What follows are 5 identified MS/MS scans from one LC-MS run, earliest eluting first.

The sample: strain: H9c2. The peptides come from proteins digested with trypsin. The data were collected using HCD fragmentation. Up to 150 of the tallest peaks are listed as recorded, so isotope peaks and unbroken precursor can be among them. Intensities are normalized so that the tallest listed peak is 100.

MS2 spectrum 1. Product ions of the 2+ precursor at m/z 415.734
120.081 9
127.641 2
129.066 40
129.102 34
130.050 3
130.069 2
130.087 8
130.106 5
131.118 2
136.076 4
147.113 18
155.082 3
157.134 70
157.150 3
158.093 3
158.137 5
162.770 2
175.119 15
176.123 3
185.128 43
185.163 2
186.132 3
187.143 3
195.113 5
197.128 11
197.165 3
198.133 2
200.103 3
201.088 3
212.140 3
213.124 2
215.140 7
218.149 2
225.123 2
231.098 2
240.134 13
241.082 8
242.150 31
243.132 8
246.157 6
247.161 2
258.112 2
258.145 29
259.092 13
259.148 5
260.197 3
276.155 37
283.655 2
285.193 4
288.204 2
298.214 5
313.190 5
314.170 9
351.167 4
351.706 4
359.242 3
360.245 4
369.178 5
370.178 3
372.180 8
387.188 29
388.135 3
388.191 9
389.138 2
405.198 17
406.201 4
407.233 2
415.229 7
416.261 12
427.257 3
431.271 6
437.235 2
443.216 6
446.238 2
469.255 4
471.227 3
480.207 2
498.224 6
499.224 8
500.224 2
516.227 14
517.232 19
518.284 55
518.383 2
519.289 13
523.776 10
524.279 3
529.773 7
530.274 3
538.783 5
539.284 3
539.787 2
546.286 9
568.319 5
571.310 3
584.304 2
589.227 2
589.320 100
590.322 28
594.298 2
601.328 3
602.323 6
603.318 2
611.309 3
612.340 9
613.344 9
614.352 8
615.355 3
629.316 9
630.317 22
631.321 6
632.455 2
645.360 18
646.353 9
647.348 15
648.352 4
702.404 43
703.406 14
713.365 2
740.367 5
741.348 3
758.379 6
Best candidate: GALALEEK [0.95]
Elemental formula: C36H63N9O13
What each peak is:
* 129.066 = b2
* 129.102 = y1-H2O
* 130.069 = b2 iso1
* 130.087 = y1-NH3
* 147.113 = y1
* 157.134 = internal AL-CO
* 158.137 = internal AL-CO iso1
* 185.128 = internal AL
* 186.132 = internal AL iso1
* 215.140 = internal LE-CO
* 225.123 = internal LE-H2O
* 231.098 = internal EE-CO
* 241.082 = internal EE-H2O
* 242.150 = b3
* 243.132 = internal LE
* 258.145 = y2-H2O
* 259.092 = internal EE
* 259.148 = y2-H2O iso1
* 276.155 = y2
* 285.193 = a4
* 298.214 = internal LAL
* 313.190 = b4
* 314.170 = internal ALE
* 351.706 = y6++
* 372.180 = internal LEE
* 387.188 = y3-H2O
* 388.191 = y3-H2O iso1
* 405.198 = y3
* 406.201 = y3 iso1
* 427.257 = internal LALE
* 443.216 = internal ALEE
* 518.284 = y4
* 519.289 = y4 iso1
* 571.310 = y5-H2O
* 589.320 = y5
* 590.322 = y5 iso1
* 702.404 = y6
* 703.406 = y6 iso1

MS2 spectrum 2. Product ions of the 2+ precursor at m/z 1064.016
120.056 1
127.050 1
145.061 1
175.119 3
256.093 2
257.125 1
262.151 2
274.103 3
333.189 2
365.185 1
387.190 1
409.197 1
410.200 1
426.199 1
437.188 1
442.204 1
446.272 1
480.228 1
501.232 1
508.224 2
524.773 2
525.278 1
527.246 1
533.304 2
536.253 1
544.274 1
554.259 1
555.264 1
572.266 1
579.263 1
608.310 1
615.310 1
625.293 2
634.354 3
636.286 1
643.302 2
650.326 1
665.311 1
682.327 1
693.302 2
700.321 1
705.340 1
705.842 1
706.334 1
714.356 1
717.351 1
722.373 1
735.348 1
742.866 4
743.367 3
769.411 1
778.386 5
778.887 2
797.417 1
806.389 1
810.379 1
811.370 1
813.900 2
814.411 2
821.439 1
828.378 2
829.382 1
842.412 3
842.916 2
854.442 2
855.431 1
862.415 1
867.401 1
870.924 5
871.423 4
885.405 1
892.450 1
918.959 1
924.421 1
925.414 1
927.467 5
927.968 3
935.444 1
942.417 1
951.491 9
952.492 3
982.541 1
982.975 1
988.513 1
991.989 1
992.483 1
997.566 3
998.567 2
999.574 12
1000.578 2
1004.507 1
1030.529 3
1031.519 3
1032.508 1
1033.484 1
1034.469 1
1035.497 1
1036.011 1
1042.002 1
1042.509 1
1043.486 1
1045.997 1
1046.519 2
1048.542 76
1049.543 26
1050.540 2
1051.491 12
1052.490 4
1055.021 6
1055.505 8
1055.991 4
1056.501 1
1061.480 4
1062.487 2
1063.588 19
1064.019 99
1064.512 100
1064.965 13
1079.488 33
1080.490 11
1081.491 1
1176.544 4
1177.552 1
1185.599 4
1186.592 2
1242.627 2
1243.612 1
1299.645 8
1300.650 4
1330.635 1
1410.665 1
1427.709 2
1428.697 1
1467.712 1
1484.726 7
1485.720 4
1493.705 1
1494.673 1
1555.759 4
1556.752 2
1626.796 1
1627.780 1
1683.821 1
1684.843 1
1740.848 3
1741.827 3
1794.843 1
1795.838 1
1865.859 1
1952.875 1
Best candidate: GSELGGAAGQGGHPPGYTSLASR [0.99]
Elemental formula: C89H139N29O32
What each peak is:
* 127.050 = b2-H2O
* 145.061 = b2
* 175.119 = y1
* 256.093 = b3-H2O
* 257.125 = internal AGQ
* 262.151 = y2
* 274.103 = b3
* 333.189 = y3
* 387.190 = b4
* 426.199 = b5-H2O
* 446.272 = y4
* 501.232 = b6
* 533.304 = y5
* 544.274 = a7
* 554.259 = b7-H2O
* 555.264 = b7-H2O iso1
* 572.266 = b7
* 615.310 = a8
* 625.293 = b8-H2O
* 634.354 = y6
* 643.302 = b8
* 650.326 = y13++
* 700.321 = b9
* 705.842 = y14-NH3++
* 714.356 = y14++
* 742.866 = y15++
* 743.367 = y15++ iso1
* 778.386 = y16++
* 778.887 = y16++ iso1
* 797.417 = y7
* 810.379 = b10-H2O
* 813.900 = y17++
* 828.378 = b10
* 829.382 = b10 iso1
* 842.412 = y18++
* 842.916 = y18++ iso1
* 854.442 = y8
* 862.415 = y19-NH3++
* 867.401 = b11-H2O
* 870.924 = y19++
* 871.423 = y19++ iso1
* 885.405 = b11
* 918.959 = y20-NH3++
* 924.421 = b12-H2O
* 927.467 = y20++
* 927.968 = y20++ iso1
* 942.417 = b12
* 951.491 = y9
* 952.492 = y9 iso1
* 982.975 = y21-H2O++
* 991.989 = y21++
* 992.483 = y21++ iso1
* 1030.529 = y10-H2O
* 1031.519 = y10-NH3
* 1035.497 = y22++
* 1048.542 = y10
* 1049.543 = y10 iso1
* 1050.540 = y10 iso2
* 1051.491 = a13
* 1052.490 = a13 iso1
* 1055.021 = parent-H2O++
* 1055.505 = parent-NH3++
* 1061.480 = b13-H2O
* 1062.487 = b13-H2O iso1
* 1064.019 = parent++
* 1064.512 = parent++ iso1
* 1079.488 = b13
* 1080.490 = b13 iso1
* 1081.491 = b13 iso2
* 1176.544 = b14
* 1177.552 = b14 iso1
* 1185.599 = y11
* 1186.592 = y11 iso1
* 1242.627 = y12
* 1299.645 = y13
* 1300.650 = y13 iso1
* 1410.665 = y14-NH3
* 1427.709 = y14
* 1467.712 = y15-NH3
* 1484.726 = y15
* 1485.720 = y15 iso1
* 1555.759 = y16
* 1556.752 = y16 iso1
* 1626.796 = y17
* 1683.821 = y18
* 1740.848 = y19
* 1794.843 = b20
* 1795.838 = b20 iso1
* 1865.859 = b21

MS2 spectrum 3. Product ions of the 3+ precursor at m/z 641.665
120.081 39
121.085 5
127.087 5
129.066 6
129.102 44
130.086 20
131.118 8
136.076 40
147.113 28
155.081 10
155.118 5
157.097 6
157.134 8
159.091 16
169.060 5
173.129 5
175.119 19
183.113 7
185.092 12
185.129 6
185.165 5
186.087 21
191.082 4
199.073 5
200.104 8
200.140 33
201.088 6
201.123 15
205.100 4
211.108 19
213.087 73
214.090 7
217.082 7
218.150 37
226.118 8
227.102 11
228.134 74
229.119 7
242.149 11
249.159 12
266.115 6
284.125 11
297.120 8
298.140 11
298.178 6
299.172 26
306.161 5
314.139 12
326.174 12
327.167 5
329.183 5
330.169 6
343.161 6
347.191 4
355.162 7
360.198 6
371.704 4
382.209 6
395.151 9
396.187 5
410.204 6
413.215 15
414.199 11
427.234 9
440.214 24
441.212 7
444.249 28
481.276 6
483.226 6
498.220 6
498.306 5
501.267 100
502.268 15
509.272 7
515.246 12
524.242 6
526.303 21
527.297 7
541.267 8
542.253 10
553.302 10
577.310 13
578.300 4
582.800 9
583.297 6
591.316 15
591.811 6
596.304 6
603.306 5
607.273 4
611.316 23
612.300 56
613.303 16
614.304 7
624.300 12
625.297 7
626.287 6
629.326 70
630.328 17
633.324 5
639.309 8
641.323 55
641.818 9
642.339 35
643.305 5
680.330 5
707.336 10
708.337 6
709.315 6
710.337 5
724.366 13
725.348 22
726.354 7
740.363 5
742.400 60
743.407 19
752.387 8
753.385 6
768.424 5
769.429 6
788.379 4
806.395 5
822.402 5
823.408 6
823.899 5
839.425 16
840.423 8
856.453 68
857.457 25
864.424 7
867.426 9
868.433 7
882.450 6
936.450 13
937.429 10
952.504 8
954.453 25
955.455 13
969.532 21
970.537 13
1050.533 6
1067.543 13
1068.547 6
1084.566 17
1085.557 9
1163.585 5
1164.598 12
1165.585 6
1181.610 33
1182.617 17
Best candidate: VQANLDTPDINIQGPEAK [0.99]
Elemental formula: C82H135N23O30
What each peak is:
* 127.087 = internal GP-CO
* 129.102 = y1-H2O
* 130.086 = y1-NH3
* 147.113 = y1
* 155.081 = internal GP
* 185.092 = internal PD-CO
* 186.087 = internal AN
* 199.073 = internal DT-H2O
* 200.104 = internal QA
* 200.140 = a2
* 201.088 = internal EA
* 201.123 = y2-NH3
* 211.108 = b2-NH3
* 213.087 = internal PD
* 214.090 = internal PD iso1
* 217.082 = internal DT
* 218.150 = y2
* 227.102 = internal PE
* 228.134 = b2
* 229.119 = internal LD
* 242.149 = internal IQ
* 266.115 = internal GPE-H2O
* 284.125 = internal GPE
* 298.140 = internal PEA
* 299.172 = b3
* 306.161 = y6-H2O++
* 326.174 = internal PDI
* 329.183 = y3-H2O
* 330.169 = y3-NH3
* 343.161 = internal NLD
* 347.191 = y3
* 355.162 = internal GPEA
* 396.187 = b4-NH3
* 413.215 = b4
* 414.199 = internal ANLD
* 427.234 = internal QANL
* 440.214 = internal PDIN
* 444.249 = y4
* 498.306 = a5
* 501.267 = y5
* 502.268 = y5 iso1
* 509.272 = b5-NH3
* 526.303 = b5
* 553.302 = internal PDINI
* 582.800 = y11-NH3++
* 583.297 = y11-NH3++ iso1
* 591.316 = y11++
* 611.316 = y6-H2O
* 612.300 = y6-NH3
* 613.303 = y6-NH3 iso1
* 614.304 = y6-NH3 iso2
* 624.300 = b6-NH3
* 629.326 = y6
* 630.328 = y6 iso1
* 633.324 = y12-NH3++
* 724.366 = b7-H2O
* 725.348 = b7-NH3
* 726.354 = b7-NH3 iso1
* 822.402 = b8-NH3
* 839.425 = b8
* 840.423 = b8 iso1
* 856.453 = y8
* 857.457 = y8 iso1
* 936.450 = b9-H2O
* 937.429 = b9-NH3
* 952.504 = y9-NH3
* 954.453 = b9
* 955.455 = b9 iso1
* 969.532 = y9
* 970.537 = y9 iso1
* 1067.543 = b10
* 1068.547 = b10 iso1
* 1084.566 = y10
* 1164.598 = y11-NH3
* 1181.610 = y11
* 1182.617 = y11 iso1

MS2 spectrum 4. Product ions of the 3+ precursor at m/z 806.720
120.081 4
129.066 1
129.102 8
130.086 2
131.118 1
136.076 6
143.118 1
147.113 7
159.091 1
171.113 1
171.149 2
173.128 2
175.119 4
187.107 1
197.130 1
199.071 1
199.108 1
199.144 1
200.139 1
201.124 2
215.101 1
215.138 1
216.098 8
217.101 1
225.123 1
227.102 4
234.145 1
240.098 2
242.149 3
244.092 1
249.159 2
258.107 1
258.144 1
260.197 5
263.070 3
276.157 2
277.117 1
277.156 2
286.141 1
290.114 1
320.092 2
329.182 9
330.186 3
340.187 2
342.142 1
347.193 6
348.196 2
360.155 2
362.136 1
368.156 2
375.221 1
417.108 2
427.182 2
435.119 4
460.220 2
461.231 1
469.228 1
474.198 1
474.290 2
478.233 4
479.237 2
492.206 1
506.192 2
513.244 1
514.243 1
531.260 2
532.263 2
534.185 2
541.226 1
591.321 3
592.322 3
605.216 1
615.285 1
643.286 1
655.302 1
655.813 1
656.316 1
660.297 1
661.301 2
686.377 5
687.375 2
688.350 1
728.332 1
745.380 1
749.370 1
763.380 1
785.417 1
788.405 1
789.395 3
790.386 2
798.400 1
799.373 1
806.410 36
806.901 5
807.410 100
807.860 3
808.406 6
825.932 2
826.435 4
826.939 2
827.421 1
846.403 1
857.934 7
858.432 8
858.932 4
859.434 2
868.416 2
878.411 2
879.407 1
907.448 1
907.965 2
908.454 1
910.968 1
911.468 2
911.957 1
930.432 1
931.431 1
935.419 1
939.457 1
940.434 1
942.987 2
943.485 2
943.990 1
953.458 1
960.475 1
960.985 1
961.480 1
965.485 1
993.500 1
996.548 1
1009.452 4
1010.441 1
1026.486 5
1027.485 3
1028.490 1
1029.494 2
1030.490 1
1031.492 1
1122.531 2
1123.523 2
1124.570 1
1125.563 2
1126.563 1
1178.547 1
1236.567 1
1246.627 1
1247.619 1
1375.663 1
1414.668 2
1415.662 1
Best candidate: GDM(ox)DVAVPEIEGEM(ox)KVPDVDIK [0.99]
Elemental formula: C102H168N24O39S2
What each peak is:
* 129.102 = y1-H2O
* 130.086 = y1-NH3
* 147.113 = y1
* 260.197 = y2
* 320.092 = b3
* 375.221 = y3
* 417.108 = b4-H2O
* 435.119 = b4
* 474.290 = y4
* 506.192 = a5
* 534.185 = b5
* 541.226 = b6-CH4SO
* 605.216 = b6
* 686.377 = y6
* 687.375 = y6 iso1
* 688.350 = y12++
* 749.370 = y20+++
* 825.932 = y15-CH4SO++
* 826.435 = y15-CH4SO++ iso1
* 826.939 = y15-CH4SO++ iso2
* 857.934 = y15++
* 858.432 = y15++ iso1
* 858.932 = y15++ iso2
* 859.434 = y15++ iso3
* 907.448 = y16++
* 942.987 = y17++
* 943.485 = y17++ iso1
* 943.990 = y17++ iso2
* 1246.627 = y11
* 1375.663 = y12

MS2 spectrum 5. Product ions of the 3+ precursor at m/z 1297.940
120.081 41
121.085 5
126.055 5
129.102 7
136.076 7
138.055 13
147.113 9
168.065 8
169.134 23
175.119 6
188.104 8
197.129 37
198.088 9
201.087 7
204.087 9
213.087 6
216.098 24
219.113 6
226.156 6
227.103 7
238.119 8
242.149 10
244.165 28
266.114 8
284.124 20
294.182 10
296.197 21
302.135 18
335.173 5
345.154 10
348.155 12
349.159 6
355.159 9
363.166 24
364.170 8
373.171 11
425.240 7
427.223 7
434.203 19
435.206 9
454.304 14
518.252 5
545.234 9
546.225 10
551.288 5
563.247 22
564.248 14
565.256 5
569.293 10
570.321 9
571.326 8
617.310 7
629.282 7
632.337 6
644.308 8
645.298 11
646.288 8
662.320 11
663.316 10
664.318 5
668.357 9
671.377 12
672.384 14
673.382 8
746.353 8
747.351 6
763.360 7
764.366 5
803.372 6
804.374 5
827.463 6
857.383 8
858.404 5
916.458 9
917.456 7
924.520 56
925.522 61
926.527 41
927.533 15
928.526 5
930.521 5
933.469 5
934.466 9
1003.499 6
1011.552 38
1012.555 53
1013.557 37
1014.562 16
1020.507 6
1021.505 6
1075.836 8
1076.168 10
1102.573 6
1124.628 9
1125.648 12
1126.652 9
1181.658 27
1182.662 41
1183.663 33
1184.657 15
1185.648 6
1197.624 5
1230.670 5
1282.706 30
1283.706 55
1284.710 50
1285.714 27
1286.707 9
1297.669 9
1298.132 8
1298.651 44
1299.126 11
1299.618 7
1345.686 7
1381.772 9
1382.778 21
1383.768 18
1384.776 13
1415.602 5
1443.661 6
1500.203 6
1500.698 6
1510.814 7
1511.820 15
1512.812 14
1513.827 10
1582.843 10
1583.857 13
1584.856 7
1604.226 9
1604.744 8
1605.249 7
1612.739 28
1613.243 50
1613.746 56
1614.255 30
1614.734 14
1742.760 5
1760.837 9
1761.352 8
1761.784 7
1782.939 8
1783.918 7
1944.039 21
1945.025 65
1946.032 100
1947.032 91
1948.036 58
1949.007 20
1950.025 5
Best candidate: ETAAPVVPELSSDIDSSNFDDIEDDKGDVETFPIPK [0.90]
Elemental formula: C169H259N39O66
What each peak is:
* 120.081 = F immonium
* 121.085 = F immonium iso1
* 129.102 = y1-H2O
* 147.113 = y1
* 213.087 = b2-H2O
* 226.156 = y2-H2O
* 244.165 = y2
* 284.124 = b3-H2O
* 302.135 = b3
* 355.159 = b4-H2O
* 373.171 = b4
* 454.304 = y4
* 551.288 = b6-H2O
* 569.293 = b6
* 668.357 = b7
* 930.521 = y8
* 1102.573 = y10
* 1230.670 = y11
* 1345.686 = y12
* 1415.602 = b27-NH3++
* 1604.226 = y29-NH3++
* 1612.739 = y29++
* 1613.243 = y29++ iso1
* 1613.746 = y29++ iso2
* 1614.255 = y29++ iso3